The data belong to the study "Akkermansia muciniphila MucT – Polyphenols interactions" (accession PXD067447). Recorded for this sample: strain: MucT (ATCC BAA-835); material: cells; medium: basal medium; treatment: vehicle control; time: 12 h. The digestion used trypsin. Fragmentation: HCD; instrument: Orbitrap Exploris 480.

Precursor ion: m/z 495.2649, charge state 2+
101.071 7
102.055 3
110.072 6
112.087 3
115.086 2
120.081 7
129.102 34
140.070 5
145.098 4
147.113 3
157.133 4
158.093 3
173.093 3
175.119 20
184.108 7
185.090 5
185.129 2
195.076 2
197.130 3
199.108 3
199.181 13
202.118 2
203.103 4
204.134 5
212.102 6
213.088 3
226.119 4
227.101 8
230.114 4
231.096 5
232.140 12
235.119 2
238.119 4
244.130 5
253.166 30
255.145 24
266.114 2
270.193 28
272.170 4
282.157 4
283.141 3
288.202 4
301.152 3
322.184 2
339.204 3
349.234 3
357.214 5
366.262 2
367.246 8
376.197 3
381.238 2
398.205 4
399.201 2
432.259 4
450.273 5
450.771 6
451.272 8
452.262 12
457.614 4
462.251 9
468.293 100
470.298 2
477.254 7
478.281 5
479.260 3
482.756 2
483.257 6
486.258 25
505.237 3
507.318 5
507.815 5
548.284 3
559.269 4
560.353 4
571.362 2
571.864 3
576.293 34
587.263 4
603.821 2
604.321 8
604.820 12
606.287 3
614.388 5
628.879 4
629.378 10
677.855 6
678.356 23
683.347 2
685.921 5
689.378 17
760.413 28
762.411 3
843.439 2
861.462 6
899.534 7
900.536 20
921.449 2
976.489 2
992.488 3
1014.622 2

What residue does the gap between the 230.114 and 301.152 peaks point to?
The gap is 71.038, which matches alanine (A), residue mass 71.037.

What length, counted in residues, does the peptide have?
The peptide has 8 residues.

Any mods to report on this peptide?
Reportable modification: yes; propionamide on C6.

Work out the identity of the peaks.
101.071 is a1; 112.087 is imm R-17; 158.093 is y1-17; 175.119 is y1; 202.118 is a2; 212.102 is b2-18; 213.088 is b2-17; 230.114 is b2; 270.193 is y2-18; 283.141 is b3-18; 288.202 is y2; 301.152 is b3; 462.251 is y3; 486.258 is prec-18^2; 559.269 is y4-17; 576.293 is y4; 689.378 is y5; 760.413 is y6; 861.462 is y7

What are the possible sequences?
QTALNC(pam)LR
Reliability: 90%

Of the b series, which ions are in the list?
b2 and b3.

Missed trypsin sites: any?
No, none.

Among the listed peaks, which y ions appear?
y1, y2, y3, y4, y5, y6 and y7.